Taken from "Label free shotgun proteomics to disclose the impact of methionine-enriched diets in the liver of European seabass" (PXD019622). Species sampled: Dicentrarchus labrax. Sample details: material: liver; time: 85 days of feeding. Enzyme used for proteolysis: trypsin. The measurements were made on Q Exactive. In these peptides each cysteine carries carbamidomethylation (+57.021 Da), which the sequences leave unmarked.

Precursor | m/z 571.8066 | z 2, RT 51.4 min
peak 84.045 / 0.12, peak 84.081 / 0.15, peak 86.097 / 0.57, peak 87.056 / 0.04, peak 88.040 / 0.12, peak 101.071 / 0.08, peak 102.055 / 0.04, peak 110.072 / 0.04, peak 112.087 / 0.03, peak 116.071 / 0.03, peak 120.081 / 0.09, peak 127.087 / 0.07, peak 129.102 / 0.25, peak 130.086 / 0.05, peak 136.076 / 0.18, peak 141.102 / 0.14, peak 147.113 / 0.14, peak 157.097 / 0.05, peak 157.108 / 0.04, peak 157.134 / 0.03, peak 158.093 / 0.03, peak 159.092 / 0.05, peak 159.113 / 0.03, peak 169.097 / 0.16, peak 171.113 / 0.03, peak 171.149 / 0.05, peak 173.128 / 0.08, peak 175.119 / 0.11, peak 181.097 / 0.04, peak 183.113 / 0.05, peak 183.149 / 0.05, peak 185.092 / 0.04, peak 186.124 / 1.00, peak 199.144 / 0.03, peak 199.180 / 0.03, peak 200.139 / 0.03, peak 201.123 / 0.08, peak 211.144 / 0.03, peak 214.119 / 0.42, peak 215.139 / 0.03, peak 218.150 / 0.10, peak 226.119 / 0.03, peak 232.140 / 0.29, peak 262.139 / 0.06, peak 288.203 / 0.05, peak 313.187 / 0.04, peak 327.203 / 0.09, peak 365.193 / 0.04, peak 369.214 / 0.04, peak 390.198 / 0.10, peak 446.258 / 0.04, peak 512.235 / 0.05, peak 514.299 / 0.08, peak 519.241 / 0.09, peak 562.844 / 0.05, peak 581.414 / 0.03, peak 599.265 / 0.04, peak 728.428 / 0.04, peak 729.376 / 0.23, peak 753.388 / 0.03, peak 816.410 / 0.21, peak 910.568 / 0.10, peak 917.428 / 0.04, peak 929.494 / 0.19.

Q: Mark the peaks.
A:
ion	m/z
imm E-18	84.05
imm K-17	84.08
imm L/I	86.10
a1	87.06
imm D	88.04
imm E	102.06
y1-18	129.10
y1-17	130.09
y1	147.11
internal SP-28	157.10
internal PL-28	183.15
internal SP	185.09
a2	186.12
y2-18	200.14
y2-17	201.12
internal PL	211.14
b2	214.12
y2	218.15
b3	327.20
y7^2	365.19
y4	390.20
internal PLEGD	512.24
y5	519.24
y7	729.38
y8	816.41
y9	929.49

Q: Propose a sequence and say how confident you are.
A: NVISPLEGDAK (prob. 99%)

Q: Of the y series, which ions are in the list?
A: y1, y2, y4, y5, y7, y8 and y9.

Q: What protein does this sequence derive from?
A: Low density lipoprotein receptor-related protein associated protein 1 (A0A8C4ERB4), residues 212 to 222 (shared; other genes: 3).